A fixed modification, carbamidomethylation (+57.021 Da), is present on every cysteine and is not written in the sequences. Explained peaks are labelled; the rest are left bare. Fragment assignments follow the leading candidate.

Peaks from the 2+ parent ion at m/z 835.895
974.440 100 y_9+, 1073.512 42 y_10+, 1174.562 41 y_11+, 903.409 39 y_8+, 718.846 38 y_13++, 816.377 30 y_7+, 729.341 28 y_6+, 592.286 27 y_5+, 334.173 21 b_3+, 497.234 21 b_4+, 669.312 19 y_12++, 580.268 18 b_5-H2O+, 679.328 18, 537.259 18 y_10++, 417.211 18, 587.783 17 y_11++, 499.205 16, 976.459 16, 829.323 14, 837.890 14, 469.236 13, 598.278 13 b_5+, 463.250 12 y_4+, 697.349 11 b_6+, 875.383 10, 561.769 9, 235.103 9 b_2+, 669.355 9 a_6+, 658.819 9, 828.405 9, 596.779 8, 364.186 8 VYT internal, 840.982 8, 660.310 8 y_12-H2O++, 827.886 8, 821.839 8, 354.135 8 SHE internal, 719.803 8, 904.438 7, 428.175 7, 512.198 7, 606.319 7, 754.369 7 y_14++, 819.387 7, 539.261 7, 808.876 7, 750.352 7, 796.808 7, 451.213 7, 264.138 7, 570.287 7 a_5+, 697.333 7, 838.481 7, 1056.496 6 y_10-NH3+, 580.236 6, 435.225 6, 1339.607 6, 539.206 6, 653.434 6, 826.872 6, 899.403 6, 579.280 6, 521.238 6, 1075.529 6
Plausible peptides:
  YAVYTVASSHEQSTK [99%]
PTMs: none | Formula: C73H111N19O26 | Theoretical neutral mass: 1669.7948 Da | Explained intensity: 62% | Bond coverage: 11 of 14 | Precursor neutral mass: 1669.775 Da

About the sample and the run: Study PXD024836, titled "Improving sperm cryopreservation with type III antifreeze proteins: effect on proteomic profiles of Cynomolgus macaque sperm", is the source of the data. Enzymatic digestion was performed using trypsin. Instrument: timsTOF Pro.